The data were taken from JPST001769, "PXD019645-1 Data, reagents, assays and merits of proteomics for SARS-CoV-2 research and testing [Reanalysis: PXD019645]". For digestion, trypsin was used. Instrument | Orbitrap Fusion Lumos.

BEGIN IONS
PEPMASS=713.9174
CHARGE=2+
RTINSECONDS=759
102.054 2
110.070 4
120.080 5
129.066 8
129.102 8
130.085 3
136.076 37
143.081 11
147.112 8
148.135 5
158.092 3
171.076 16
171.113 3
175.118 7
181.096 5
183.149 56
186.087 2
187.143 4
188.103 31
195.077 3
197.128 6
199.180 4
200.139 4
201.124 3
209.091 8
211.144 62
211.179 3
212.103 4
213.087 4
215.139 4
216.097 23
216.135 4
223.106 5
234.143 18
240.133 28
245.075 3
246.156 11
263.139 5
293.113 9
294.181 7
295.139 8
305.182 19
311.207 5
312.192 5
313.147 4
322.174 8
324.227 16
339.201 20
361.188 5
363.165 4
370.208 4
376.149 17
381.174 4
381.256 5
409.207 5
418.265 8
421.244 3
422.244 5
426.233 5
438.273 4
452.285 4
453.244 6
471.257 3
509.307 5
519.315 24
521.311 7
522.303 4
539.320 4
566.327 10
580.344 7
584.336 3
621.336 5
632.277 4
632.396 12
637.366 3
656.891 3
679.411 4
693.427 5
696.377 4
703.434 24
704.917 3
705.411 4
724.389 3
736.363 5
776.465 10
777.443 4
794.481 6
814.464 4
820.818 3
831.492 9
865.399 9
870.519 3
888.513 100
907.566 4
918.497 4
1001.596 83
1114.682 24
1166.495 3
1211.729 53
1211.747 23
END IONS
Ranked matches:
#1 NTPLLGQALTIASK, firm
PTMs: none
Error: +0.8 ppm
Matched intensity: 62%
Cleavages seen: 13 of 13
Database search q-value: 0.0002
Precursor neutral mass: 1425.820 Da
Order not shown by the fragments: none
Labelled peaks: {"y(1)+ +K": 147.112, "y(2)+ +S": 234.143, "y(3)+ +A": 305.182, "y(4)+ +I": 418.265, "y(5)+ +T": 519.315, "y(6)+ +L": 632.396, "y(7)+ +A": 703.434, "y(8)+ +Q": 831.492, "y(9)+ +G": 888.513, "y(10)+ +L": 1001.596, "y(11)+ +L": 1114.682, "y(12)+ +P": 1211.729, "y(13)++ +T": 656.891, "b(2)+ +NT": 216.097, "b(3)+ +P": 313.147, "b(4)+ +L": 426.233, "b(5)+ +L": 539.320, "b(7)+ +GQ": 724.389, "y(1)-H2O+": 129.102, "y(1)-NH3+": 130.085, "y(2)-H2O+": 216.135, "y(8)-NH3+": 814.464, "b(3)-H2O+": 295.139, "b(4)-NH3+": 409.207, "b(5)-H2O+": 521.311, "a(2)+": 188.103, "precursor-H2O++": 704.917, "GQ-CO internal": 158.092, "LG internal": 171.113, "PL-CO internal": 183.149, "GQ internal": 186.087, "LT-CO internal": 187.143, "LT-H2O internal": 197.128, "PL internal": 211.144, "LT internal": 215.139, "TPL-H2O internal": 294.181, "TPL internal": 312.192, "PLL internal": 324.227, "LGQA internal": 370.208, "PLLGQ internal": 509.307, "PLLGQA internal": 580.344}